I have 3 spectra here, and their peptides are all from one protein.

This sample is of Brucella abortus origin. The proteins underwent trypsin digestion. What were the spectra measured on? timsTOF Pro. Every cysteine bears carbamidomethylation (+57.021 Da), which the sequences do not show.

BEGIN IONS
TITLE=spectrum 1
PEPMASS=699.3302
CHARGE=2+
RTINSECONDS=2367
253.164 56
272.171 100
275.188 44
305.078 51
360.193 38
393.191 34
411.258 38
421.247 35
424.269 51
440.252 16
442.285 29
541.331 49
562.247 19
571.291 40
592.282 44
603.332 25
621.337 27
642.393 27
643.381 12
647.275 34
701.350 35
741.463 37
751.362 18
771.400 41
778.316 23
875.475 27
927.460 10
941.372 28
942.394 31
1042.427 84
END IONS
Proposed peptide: ELLTYMMEDPR
Match probability: 0.99
Other possibilities: none
Annotated peaks: 272.17 [y_2], 647.28 [y_5], 778.32 [y_6], 941.37 [y_7], 1042.43 [y_8], 751.36 [b_6]

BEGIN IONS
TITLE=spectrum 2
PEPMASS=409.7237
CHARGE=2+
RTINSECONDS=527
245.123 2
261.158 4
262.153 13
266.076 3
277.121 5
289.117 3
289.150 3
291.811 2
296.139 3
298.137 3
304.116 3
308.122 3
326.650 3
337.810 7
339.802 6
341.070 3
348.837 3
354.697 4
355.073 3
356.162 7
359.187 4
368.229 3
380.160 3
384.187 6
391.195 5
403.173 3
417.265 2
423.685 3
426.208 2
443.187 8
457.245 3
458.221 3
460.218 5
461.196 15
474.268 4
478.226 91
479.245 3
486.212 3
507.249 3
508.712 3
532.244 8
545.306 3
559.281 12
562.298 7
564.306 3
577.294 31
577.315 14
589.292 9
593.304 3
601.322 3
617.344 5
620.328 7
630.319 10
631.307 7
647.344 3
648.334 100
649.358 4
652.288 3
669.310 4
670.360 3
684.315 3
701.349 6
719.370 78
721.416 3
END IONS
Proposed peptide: VAAVSESR
Match probability: 0.99
Other possibilities: none
Annotated peaks: 262.15 [y_2], 391.20 [y_3], 478.23 [y_4], 577.29 [y_5], 289.15 [y_5++], 648.33 [y_6], 719.37 [y_7], 245.12 [y_2-NH3], 460.22 [y_4-H2O], 461.20 [y_4-NH3], 559.28 [y_5-H2O], 630.32 [y_6-H2O], 631.31 [y_6-NH3], 701.35 [y_7-H2O], 304.12 [int. SES]

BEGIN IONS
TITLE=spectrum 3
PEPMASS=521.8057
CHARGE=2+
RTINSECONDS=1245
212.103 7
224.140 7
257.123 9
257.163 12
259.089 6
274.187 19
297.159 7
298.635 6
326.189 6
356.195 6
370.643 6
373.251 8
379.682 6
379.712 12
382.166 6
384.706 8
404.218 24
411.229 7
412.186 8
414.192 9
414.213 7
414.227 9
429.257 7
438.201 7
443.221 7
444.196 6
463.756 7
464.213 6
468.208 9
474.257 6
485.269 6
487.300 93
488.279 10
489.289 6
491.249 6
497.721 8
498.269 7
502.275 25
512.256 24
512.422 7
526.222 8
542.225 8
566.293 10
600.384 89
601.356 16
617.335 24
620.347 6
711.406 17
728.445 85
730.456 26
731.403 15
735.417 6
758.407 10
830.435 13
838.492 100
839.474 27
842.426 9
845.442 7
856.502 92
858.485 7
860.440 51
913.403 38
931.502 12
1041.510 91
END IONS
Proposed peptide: SVQQINVVR
Match probability: 0.99
Other possibilities: none
Annotated peaks: 274.19 [y_2], 373.25 [y_3], 487.30 [y_4], 600.38 [y_5], 728.45 [y_6], 856.50 [y_7], 443.22 [b_4], 257.16 [y_2-NH3], 839.47 [y_7-NH3], 297.16 [b_3-H2O], 356.20 [int. VQQ]

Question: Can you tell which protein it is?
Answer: Phosphate-specific transport system accessory protein PhoU (phoU, Q57AC1).

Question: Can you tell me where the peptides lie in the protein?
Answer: VAAVSESR (109-116), SVQQINVVR (147-155), ELLTYMMEDPR (171-181).

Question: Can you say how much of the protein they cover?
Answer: 28 of 240 residues covered (12%).